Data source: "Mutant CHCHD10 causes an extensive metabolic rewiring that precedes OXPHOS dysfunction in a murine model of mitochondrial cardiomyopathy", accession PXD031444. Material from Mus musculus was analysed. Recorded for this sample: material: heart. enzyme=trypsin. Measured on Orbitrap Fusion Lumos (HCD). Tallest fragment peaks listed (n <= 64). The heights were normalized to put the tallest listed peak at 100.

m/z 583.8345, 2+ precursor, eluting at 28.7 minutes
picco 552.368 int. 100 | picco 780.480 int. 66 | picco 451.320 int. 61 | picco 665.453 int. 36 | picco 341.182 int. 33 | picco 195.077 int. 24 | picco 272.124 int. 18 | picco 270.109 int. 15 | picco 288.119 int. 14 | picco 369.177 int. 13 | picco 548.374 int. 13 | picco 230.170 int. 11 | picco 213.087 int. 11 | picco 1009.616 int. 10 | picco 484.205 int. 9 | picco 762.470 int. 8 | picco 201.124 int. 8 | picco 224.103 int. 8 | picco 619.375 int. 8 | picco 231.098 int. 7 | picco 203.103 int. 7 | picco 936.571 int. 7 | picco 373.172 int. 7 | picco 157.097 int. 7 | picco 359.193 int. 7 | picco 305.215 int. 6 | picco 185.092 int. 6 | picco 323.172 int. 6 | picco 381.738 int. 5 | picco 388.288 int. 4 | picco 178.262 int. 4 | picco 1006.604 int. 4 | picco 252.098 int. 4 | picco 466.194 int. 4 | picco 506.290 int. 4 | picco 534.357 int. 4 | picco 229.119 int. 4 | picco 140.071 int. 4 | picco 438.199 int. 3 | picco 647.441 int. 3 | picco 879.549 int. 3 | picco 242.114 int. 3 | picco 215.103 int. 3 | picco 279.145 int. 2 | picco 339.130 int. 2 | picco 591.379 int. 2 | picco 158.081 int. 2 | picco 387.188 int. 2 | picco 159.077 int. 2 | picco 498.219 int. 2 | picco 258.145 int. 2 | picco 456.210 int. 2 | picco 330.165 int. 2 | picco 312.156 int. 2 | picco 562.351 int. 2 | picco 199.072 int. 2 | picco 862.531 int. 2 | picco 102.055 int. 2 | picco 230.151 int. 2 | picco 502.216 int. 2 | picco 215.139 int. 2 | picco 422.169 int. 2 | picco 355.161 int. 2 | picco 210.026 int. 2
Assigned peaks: 451.320 = y1 +K[+304.2071] | 552.368 = y2 +T | 665.453 = y3 +L | 780.480 = y4 +D | 879.549 = y5 +V | 936.571 = y6 +G | 231.098 = b2 +ET | 288.119 = b3 +G | 387.188 = b4 +V | 502.216 = b5 +D | 534.357 = y2-H2O | 647.441 = y3-H2O | 762.470 = y4-H2O | 381.738 = y4-H2O++ | 213.087 = b2-H2O | 270.109 = b3-H2O | 369.177 = b4-H2O | 484.205 = b5-H2O | 102.055 = a1 | 203.103 = a2 | 359.193 = a4 | 157.097 = internal GV | 159.077 = internal TG | 201.124 = internal DL-CO | 215.103 = internal VD | 215.139 = internal LT | 229.119 = internal DL | 258.145 = internal TGV | 272.124 = internal GVD | 312.156 = internal DLT-H2O | 330.165 = internal DLT | 373.172 = internal TGVD | 305.215 = intact tag
Putative peptide: ETGVDLTK[+304.2071]
Match probability: 99%
Mods: a TMTpro tag on K8
Molecular formula: C44[13C]7H88N10[15N]2O18
Intensity explained: 71%
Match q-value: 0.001
Observed mass: 1165.654 Da